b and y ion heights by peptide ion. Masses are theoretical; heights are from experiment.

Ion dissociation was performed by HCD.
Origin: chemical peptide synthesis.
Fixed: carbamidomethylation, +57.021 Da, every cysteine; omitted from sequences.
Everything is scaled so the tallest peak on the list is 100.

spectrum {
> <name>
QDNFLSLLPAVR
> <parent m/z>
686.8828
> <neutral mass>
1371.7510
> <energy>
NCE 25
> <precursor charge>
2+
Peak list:
m=175.12 h=6 y1
m=244.09 h=13 b2
m=345.22 h=2 y3
m=358.14 h=12 b3
m=442.28 h=86 y4
m=505.20 h=21 b4
m=555.36 h=40 y5
m=618.29 h=13 b5
m=668.45 h=31 y6
m=705.32 h=3 b6
m=755.48 h=100 y7
m=818.40 h=5 b7
m=868.56 h=52 y8
m=931.49 h=7 b8
m=1015.63 h=14 y9
m=1129.67 h=13 y10
m=1244.70 h=4 y11
}

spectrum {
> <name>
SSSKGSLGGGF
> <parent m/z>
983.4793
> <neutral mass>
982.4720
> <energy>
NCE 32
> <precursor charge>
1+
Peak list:
m=223.11 h=17 y2
m=337.15 h=18 y4
m=390.20 h=26 b4
m=447.22 h=73 b5
m=450.23 h=17 y5
m=534.25 h=100 b6
m=594.29 h=24 y7
m=647.34 h=93 b7
m=704.36 h=36 b8
m=722.38 h=84 y8
m=761.38 h=21 b9
m=809.42 h=36 y9
m=818.40 h=34 b10
}

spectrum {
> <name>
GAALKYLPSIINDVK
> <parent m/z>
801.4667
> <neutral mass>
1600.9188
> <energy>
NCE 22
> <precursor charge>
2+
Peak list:
m=200.10 h=15 b3
m=246.18 h=32 y2
m=313.19 h=33 b4
m=441.28 h=15 b5
m=475.25 h=6 y4
m=581.33 h=4 y10^2
m=588.34 h=7 y5
m=604.35 h=35 b6
m=645.38 h=15 y11^2
m=678.88 h=4 b13^2
m=717.43 h=84 b7
m=885.50 h=100 y8
m=998.59 h=36 y9
m=1014.60 h=5 b10
m=1161.65 h=86 y10
m=1289.75 h=16 y11
m=1356.75 h=13 b13
}

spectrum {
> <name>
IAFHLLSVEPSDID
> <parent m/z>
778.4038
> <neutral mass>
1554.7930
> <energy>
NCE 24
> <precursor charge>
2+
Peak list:
m=134.04 h=2 y1
m=185.13 h=2 b2
m=247.13 h=19 y2
m=332.20 h=8 b3
m=362.16 h=3 y3
m=441.27 h=1 b8^2
m=449.19 h=2 y4
m=469.26 h=5 b4
m=505.79 h=3 b9^2
m=546.24 h=92 y5
m=554.31 h=4 b10^2
m=582.34 h=14 b5
m=597.83 h=2 b11^2
m=655.34 h=43 b12^2
m=675.28 h=21 y6
m=695.42 h=30 b6
m=711.89 h=20 b13^2
m=782.46 h=9 b7
m=861.38 h=5 y8
m=881.52 h=25 b8
m=1010.57 h=100 b9
m=1107.62 h=2 b10
m=1194.65 h=4 b11
m=1309.68 h=37 b12
}